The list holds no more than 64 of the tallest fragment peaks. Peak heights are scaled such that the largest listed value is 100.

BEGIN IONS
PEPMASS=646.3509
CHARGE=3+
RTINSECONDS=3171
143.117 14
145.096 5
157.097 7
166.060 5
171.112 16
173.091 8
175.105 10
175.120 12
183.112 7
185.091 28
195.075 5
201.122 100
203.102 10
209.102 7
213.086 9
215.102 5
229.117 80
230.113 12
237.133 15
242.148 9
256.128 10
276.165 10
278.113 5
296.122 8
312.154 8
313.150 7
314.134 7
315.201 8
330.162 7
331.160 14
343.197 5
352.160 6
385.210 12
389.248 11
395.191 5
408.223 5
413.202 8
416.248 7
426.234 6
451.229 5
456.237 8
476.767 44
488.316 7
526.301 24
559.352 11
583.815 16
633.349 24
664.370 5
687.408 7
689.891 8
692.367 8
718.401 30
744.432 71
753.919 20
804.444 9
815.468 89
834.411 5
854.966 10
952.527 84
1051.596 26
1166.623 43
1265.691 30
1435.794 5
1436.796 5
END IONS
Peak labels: 201.122 -> a_2 | 815.468 -> y_8 | 952.527 -> y_9 | 229.117 -> b_2 | 744.432 -> y_7 | 476.767 -> y_9^2 | 1166.623 -> y_11 | 718.401 -> y_14^2 | 1265.691 -> y_12 | 185.091 -> internal TT-H2O | 1051.596 -> y_10 | 633.349 -> y_12^2 | 526.301 -> y_10^2 | 753.919 -> y_15^2 | 583.815 -> y_11^2 | 171.112 -> internal GI | 237.133 -> internal VH | 143.117 -> internal GI-CO | 331.160 -> internal TTAG | 175.120 -> y_1 | 230.113 -> internal TAG | 559.352 -> y_5 | 389.248 -> y_3 | 276.165 -> y_2 | 203.102 -> internal TT | 854.966 -> y_17^2 | 175.105 -> internal TT-CO | 242.148 -> internal AGI | 804.444 -> y_16^2 | 413.202 -> b_4-H2O | 312.154 -> b_3-H2O | 173.091 -> internal TA | 689.891 -> y_13^2 | 330.162 -> b_3 | 687.408 -> y_6 | 209.102 -> internal HA | 488.316 -> y_4 | 352.160 -> internal DVH | 145.096 -> internal TA-CO | 343.197 -> internal TAGI | 451.229 -> internal VDVH | 1436.796 -> y_14 isotope | 1435.794 -> y_14 | 215.102 -> internal VD
Plausible peptides:
1. VETTAGIVDVHAGQAVITR 0.99
PTMs: none | Molecular formula: C83H141N25O28 | Theoretical neutral mass: 1936.0378 Da | Share of listed intensity explained: 87% | Bond coverage: 17 of 18 | Protein: Cupin (NITMOv2_4099, A0A0K2GHS6) | Residues: 68-86 | Stretches of unproven order: V1-E2

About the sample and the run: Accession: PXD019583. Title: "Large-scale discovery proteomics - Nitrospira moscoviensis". This one is from Nitrospira moscoviensis. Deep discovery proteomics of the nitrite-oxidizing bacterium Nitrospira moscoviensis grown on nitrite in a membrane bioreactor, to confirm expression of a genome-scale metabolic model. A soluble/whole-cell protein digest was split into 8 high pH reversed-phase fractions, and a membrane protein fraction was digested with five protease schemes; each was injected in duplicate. Experimental condition: run type: fraction series; strain: M-1; genome: NZ_CP011801.1; material: cells; medium: NOB mineral salts medium with nitrite; setting: membrane bioreactor, steady state; extract: soluble protein fraction, high pH reversed-phase fractionated; fraction: high pH fraction 4. Proteins were digested with trypsin. The measurements were made on Q Exactive.